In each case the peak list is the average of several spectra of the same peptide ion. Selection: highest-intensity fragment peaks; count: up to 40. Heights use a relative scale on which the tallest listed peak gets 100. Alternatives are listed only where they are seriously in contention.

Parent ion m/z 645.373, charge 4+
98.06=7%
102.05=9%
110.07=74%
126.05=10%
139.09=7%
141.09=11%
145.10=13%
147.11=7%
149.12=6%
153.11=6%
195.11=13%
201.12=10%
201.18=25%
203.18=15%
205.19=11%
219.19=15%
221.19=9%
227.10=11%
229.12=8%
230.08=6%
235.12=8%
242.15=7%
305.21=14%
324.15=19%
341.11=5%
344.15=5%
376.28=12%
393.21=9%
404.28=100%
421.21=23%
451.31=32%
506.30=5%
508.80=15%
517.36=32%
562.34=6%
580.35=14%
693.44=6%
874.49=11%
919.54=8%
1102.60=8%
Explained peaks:
451.31,y1 +K(itraq8)
580.35,y2 +E
693.44,y3 +L
919.54,y5 +PE
508.80,y6 2+ +P
404.28,b1 +(itraq8)-V
517.36,b2 +L
874.49,b5 +QND
1102.60,b7 +ID
562.34,y2-H2O
376.28,a1
195.11,internal PP
201.12,internal DI-CO
227.10,internal PE
229.12,internal DI
230.08,internal ND
235.12,internal HP
242.15,internal LQ
324.15,internal PPE
344.15,internal DID
421.21,internal PPPE
102.05,Imm-E
110.07,Imm-H
305.21,cleaved tag
Top hit: (itraq8)-VLQNDIDLLHPPPELEK(itraq8)
Reliability: 99%
Modified residues: an iTRAQ 8-plex tag on the N-terminus and an iTRAQ 8-plex tag on K17; Theoretical neutral mass: 2577.4628 Da; Intensity explained: 74%; Bonds covered: 9 of 16; Species: Arabidopsis thaliana; Order not shown by the fragments: Q3-D5, I6-D7, L8-P11, P13-E14

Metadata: The sample derives from Arabidopsis thaliana. Fragmentation | HCD.